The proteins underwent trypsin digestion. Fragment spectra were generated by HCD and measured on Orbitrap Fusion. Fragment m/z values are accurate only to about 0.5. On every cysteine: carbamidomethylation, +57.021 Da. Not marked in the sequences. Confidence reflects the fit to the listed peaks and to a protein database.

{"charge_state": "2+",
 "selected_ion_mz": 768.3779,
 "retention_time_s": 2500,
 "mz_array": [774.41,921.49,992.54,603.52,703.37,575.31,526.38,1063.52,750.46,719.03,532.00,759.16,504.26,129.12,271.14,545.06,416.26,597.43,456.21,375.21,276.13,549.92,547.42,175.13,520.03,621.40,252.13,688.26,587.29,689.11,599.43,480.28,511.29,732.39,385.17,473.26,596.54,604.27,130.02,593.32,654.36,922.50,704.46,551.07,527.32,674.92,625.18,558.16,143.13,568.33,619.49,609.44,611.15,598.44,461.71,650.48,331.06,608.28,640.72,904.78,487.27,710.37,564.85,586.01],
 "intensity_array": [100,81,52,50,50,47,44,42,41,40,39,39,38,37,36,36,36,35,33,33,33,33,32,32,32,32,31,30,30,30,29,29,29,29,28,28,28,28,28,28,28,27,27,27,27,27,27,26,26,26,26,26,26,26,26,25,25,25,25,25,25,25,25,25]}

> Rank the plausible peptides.
AAQSDAAFAQAEVTR (0.99)

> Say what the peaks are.
175.13 = y1, 276.13 = y2, 375.21 = y3, 504.26 = y4, 575.31 = y5, 703.37 = y6, 774.41 = y7, 921.49 = y8, 461.71 = y8²⁺, 992.54 = y9, 1063.52 = y10, 143.13 = b2, 271.14 = b3, 473.26 = b5, 487.27 = y4-NH3, 456.21 = b5-NH3, 759.16 = parent-H2O²⁺, 704.46 = y6 iso1, 922.50 = y8 iso1

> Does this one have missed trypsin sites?
No site was missed.